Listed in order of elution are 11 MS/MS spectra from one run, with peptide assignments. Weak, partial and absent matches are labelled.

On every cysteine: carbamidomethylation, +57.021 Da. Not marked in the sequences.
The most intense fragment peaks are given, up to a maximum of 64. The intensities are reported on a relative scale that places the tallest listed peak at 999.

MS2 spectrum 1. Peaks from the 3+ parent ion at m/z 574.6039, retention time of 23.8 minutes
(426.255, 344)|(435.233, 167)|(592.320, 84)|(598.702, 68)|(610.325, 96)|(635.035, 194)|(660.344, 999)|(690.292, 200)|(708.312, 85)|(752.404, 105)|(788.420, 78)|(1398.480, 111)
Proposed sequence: RTS[+79.9663]VPSPEQPQPYR
Conf.: 55%
Alternative assignments: RT[+79.9663]SVPSPEQPQPYR - 30%; RTSVPS[+79.9663]PEQPQPYR - 5%
Too few site-determining ions to place the modification firmly.
Peak identities for the leading candidate:
660.344,y5+
690.292,b6-H2O+
435.233,y3+
610.325,b6-H3PO4+
708.312,b6+
788.420,y6+

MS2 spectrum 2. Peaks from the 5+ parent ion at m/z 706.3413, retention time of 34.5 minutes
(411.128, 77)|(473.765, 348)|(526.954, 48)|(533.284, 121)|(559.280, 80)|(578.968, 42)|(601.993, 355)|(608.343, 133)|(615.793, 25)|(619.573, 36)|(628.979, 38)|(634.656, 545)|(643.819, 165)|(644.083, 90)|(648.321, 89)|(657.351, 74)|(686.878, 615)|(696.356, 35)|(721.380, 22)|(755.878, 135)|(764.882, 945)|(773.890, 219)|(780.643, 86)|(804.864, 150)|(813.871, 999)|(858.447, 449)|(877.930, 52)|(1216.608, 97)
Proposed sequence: SRS[+79.9663]PITTNHRPSPDPEQRPLRS[+79.9663]PLDNMIR
Conf.: 50%
Alternative assignments: SRSPITTNHRPS[+79.9663]PDPEQRPLRS[+79.9663]PLDNMIR - 15%; S[+79.9663]RSPITTNHRPSPDPEQRPLRS[+79.9663]PLDNMIR - 10%; SRSPIT[+79.9663]TNHRPSPDPEQRPLRS[+79.9663]PLDNMIR - 5%
Too few site-determining ions to place the modification firmly.
Peak identities for the leading candidate:
813.871,b14++
764.882,b14-H3PO4++
634.656,y15+++
858.447,y7+
804.864,b14-H2O++
533.284,y4+
648.321,y5+
559.280,y13+++
877.930,b16-H3PO4++
696.356,y11++
615.793,b10++

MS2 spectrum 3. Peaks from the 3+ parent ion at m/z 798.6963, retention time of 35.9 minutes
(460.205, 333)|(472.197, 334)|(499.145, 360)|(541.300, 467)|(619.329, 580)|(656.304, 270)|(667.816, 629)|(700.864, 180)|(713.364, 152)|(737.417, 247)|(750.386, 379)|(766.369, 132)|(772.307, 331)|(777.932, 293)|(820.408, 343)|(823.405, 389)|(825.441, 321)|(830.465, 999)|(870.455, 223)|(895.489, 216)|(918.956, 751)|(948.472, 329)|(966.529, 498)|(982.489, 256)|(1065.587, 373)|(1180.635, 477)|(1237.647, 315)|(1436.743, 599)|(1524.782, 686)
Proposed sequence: VGDSTPVSEKPVSAAVDANASES[+79.9663]P
Conf.: 70%
Alternative assignments: VGDSTPVSEKPVSAAVDANAS[+79.9663]ESP - 20%
Too few site-determining ions to place the modification firmly.
Peak identities for the leading candidate:
918.956,y19-H3PO4++
1524.782,b16+
541.300,PVSEK internal
499.145,y4+
820.408,b17++
460.205,b5+
772.307,y8-H3PO4+
948.472,b20++
982.489,b10-H2O+
713.364,b15++

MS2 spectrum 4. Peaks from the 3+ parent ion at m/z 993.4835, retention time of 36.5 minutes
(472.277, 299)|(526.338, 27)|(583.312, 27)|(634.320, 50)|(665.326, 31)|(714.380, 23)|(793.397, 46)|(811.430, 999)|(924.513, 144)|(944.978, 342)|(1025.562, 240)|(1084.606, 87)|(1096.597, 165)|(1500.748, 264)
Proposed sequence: LKGQVSQETLSEEASS[+79.9663]QATLPNQPVEK
Conf.: 45%
Alternative assignments: LKGQVSQETLSEEAS[+79.9663]SQATLPNQPVEK - 30%; LKGQVSQETLS[+79.9663]EEASSQATLPNQPVEK - 10%
Too few site-determining ions to place the modification firmly.
Peak identities for the leading candidate:
811.430,y7+
472.277,y4+
1500.748,b14+
1025.562,y9+
1096.597,y10+
924.513,y8+
1084.606,b10+
665.326,PNQPVE internal
583.312,y5-NH3+
526.338,b5+
714.380,y6+

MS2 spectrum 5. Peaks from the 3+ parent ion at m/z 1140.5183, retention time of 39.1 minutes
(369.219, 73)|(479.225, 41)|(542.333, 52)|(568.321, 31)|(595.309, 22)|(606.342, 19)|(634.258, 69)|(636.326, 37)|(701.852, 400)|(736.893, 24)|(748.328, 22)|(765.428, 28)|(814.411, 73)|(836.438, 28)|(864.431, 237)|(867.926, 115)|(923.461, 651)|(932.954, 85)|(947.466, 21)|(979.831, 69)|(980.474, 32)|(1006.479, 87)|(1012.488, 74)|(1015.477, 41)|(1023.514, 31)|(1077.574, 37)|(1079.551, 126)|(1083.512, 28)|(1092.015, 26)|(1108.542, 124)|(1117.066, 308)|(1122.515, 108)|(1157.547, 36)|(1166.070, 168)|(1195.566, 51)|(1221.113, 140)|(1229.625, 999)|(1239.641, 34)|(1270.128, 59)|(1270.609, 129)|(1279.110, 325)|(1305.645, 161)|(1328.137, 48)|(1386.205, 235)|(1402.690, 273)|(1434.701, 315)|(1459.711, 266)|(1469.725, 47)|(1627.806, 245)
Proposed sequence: GTEPS[+79.9663]PGGTPQPSRPVS[+79.9663]PAGPPEGVPEEAQPPR
Conf.: 60%
Alternative assignments: GT[+79.9663]EPSPGGTPQPSRPVS[+79.9663]PAGPPEGVPEEAQPPR - 15%; GTEPS[+79.9663]PGGTPQPS[+79.9663]RPVSPAGPPEGVPEEAQPPR - 10%
Too few site-determining ions to place the modification firmly.
Peak identities for the leading candidate:
1229.625,y24-H3PO4++
923.461,y8+
701.852,y13++
1434.701,y28++
1117.066,y22-H3PO4++
1402.690,y13+
1459.711,y14+
1627.806,y16+
1166.070,y22++
1305.645,y12+
1079.551,y10+
1108.542,y21-H2O++
814.411,y16++
369.219,y3+
1157.547,y22-NH3++
568.321,y5+

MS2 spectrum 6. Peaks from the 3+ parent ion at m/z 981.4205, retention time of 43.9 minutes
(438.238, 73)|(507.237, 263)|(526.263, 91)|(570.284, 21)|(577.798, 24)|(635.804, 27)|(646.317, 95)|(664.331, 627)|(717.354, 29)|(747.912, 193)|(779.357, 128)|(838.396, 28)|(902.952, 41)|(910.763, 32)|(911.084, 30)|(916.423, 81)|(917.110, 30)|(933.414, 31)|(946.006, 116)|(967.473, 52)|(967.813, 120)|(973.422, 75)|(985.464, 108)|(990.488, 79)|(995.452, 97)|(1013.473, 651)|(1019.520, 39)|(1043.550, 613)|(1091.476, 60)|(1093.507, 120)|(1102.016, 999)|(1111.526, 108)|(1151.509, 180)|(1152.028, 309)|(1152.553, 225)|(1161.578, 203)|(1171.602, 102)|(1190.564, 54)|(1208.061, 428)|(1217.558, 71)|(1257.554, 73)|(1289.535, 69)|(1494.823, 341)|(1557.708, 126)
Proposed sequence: SGGLQT[+79.9663]PECLSREGS[+79.9663]PIPHDPEFGSK
Conf.: 35%
Alternative assignments: S[+79.9663]GGLQTPECLSREGS[+79.9663]PIPHDPEFGSK - 15%; SGGLQT[+79.9663]PECLS[+79.9663]REGSPIPHDPEFGSK - 5%
Too few site-determining ions to place the modification firmly.
Peak identities for the leading candidate:
1013.473,y9+
664.331,y6+
507.237,y9++
1151.509,y20-NH3++
779.357,y7+
995.452,y9-H2O+
646.317,y6-H2O+
526.263,b6-H3PO4+
916.423,y8+
438.238,y4+

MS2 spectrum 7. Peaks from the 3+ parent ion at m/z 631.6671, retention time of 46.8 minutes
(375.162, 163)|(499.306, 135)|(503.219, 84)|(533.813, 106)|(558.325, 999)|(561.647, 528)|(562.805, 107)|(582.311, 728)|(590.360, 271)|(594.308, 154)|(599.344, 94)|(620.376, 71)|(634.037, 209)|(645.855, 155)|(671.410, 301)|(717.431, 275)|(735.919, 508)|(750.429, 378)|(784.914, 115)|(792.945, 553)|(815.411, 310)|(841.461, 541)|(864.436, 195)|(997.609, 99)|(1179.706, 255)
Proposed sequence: IPNYQLS[+79.9663]PTKLPSINK
Conf.: 99%
Peak identities:
558.325,y5+
792.945,y14-H3PO4++
841.461,y15-H3PO4++
735.919,y13-H3PO4++
671.410,y6+
590.360,y11-H3PO4++
1179.706,y11-H3PO4+
499.306,y9++
784.914,y13++
562.805,b10-H3PO4++
533.813,y10-H3PO4++
997.609,y9+

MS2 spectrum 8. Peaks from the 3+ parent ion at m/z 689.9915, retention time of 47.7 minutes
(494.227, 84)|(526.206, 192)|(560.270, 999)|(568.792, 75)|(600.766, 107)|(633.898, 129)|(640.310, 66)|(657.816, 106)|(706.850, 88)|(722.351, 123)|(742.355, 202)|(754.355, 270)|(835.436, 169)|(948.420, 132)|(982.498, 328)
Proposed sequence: HLNEIDLFHCIDPNDSK at M+1
Conf.: 90%
Peak identities:
560.270,y5+
982.498,b8+
754.355,b12++
835.436,b7+
948.420,y8+
722.351,b6+
494.227,b4+
640.310,b10++

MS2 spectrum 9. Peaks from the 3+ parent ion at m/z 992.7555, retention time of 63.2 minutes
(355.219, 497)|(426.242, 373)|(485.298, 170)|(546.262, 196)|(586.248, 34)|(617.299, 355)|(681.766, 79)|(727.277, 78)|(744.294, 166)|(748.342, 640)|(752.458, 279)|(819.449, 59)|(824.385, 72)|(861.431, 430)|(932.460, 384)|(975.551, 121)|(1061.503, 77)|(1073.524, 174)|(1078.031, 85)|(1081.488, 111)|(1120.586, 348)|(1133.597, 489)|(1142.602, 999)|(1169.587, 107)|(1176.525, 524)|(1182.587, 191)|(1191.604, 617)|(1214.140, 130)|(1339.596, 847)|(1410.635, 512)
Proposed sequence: QEPLGS[+79.9663]DSEGVNCLAYDEAIMAQQDR
Conf.: 45%
Alternative assignments: QEPLGSDS[+79.9663]EGVNCLAYDEAIMAQQDR - 45%
Too few site-determining ions to place the modification firmly.
Peak identities for the leading candidate:
1339.596,y11+
748.342,y6+
1176.525,y10+
1410.635,y12+
861.431,y7+
932.460,y8+
617.299,y5+
546.262,y4+
1081.488,b11-H3PO4+
1061.503,y9+

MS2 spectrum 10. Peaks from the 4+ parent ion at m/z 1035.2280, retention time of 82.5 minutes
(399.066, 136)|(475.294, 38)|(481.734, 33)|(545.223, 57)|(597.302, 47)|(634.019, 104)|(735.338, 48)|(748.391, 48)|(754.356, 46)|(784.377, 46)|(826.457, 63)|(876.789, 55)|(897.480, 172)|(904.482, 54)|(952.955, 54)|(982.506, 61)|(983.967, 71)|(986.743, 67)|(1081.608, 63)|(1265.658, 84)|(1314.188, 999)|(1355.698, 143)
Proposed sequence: S[+79.9663]ACMLSS[+79.9663]PESSLTPPLSTNLHLESELDALASLENHVK
Conf.: 15%
Alternative assignments: SACMLSS[+79.9663]PESSLT[+79.9663]PPLSTNLHLESELDALASLENHVK - 10%; S[+79.9663]ACMLSSPESSLT[+79.9663]PPLSTNLHLESELDALASLENHVK - 5%
Too few site-determining ions to place the modification firmly.
Peak identities for the leading candidate:
1314.188,y24++
897.480,y8+
1355.698,y25-H2O++
399.066,b3+
1265.658,y23++
826.457,y7+
1081.608,y10+
545.223,b5-H3PO4+

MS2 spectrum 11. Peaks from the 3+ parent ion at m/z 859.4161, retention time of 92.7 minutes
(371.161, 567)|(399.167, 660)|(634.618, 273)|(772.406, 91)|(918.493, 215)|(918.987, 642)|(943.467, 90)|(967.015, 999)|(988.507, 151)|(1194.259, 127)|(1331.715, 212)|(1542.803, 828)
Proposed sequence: [-17.0265]-QAS[+79.9663]FFPPPVPNPFVQQTQIGSAR
Conf.: 90%
Peak identities:
967.015,y18++
1542.803,y14+
399.167,b4-H3PO4+
918.493,y17++
1331.715,y12+
988.507,y9+

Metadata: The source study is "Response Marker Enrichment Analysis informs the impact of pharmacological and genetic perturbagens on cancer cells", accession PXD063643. The material is from Homo sapiens. Proteolysis was carried out with trypsin. Spectrometer: Q Exactive.